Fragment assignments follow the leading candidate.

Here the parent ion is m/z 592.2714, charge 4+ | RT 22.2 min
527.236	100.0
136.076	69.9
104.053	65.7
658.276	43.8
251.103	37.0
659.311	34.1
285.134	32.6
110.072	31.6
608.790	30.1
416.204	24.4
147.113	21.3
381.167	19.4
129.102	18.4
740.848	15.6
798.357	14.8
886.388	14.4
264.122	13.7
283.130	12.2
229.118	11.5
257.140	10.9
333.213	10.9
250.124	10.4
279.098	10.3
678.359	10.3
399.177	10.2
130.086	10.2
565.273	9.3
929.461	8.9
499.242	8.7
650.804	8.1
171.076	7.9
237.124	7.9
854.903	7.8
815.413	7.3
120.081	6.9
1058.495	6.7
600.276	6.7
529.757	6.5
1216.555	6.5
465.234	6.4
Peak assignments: y1 at 147.113; y3 at 333.213; y5 at 678.359; y6 at 815.413; y7 at 929.461; y7(2+) at 465.234; y8 at 1058.495; y8(2+) at 529.757; y9(2+) at 565.273; y10(2+) at 608.790; y11(2+) at 659.311; y12(2+) at 740.848; y13(2+) at 798.357; y14(2+) at 854.903; b2 at 285.134; b3 at 399.177; b4 at 527.236; b4(2+) at 264.122; b5 at 658.276; b7 at 886.388; y1-H2O at 129.102; y1-NH3 at 130.086; y10-NH3(2+) at 600.276; y11-NH3(2+) at 650.804; b3-H2O at 381.167; a2 at 257.140; a4 at 499.242; int LD at 229.118; int DY-CO at 251.103; int DY at 279.098; imm(M) at 104.053; imm(H) at 110.072; imm(F) at 120.081; imm(Y) at 136.076
Interpretation: HFNQMLDYTSAENHC(+57.02)K(+57.02)SVK [85%]
Modifications: carbamidomethylation on C15 and carbamidomethylation on K16
Mass error: -0.6 ppm
Backbone bonds with an ion: 15 of 18
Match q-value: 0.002
Protein: Lectin (LOC106597314, A0A1S3QVR5)
Location: 56-74

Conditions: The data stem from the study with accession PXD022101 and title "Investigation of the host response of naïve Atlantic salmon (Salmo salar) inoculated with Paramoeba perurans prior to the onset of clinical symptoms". organism=Salmo salar. Recorded for this sample: material: blood serum. Digestion was done with trypsin. Which instrument and fragmentation? Q Exactive and HCD.